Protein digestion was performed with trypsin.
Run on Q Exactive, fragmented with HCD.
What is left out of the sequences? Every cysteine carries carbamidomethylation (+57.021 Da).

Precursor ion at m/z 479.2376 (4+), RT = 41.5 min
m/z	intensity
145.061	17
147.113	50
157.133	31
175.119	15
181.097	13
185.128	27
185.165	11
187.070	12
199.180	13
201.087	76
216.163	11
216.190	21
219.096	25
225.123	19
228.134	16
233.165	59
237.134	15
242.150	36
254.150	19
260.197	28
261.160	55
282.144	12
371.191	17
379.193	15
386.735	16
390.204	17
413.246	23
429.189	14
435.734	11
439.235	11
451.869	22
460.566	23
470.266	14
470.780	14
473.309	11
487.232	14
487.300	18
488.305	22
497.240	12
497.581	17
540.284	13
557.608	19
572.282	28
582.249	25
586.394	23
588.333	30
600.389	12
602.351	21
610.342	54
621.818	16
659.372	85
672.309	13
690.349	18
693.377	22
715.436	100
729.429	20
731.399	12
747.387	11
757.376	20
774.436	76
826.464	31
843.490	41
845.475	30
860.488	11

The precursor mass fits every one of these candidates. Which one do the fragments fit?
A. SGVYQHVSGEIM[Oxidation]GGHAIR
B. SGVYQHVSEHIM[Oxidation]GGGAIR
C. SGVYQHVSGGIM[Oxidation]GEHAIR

Pick A, SGVYQHVSGEIM[Oxidation]GGHAIR. Per candidate, the matched b and y ions number 12 for A, 8 for B and 8 for C.

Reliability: confident, 99%
Peaks accounted for: y(6) (610.342); y(11)^2 (572.282); y(13)^3 (460.566); y(7)-CH4SO (693.377); y(7) (757.376); y(15)^3 (557.608); y(13)^2 (690.349); b(2) (145.061); y(12)^2 (621.818); y(1) (175.119); y(7)^2 (379.193); y(11)-CH4SO^2 (540.284); b(6) (672.309); y(8)^2 (435.734)
Likely also present: IQEIQVVK (2+), giving y(1) (147.113); b(2) (242.150); b(3) (371.191); y(4) (473.309); y(5) (586.394); y(6) (715.436); y(7) (843.490)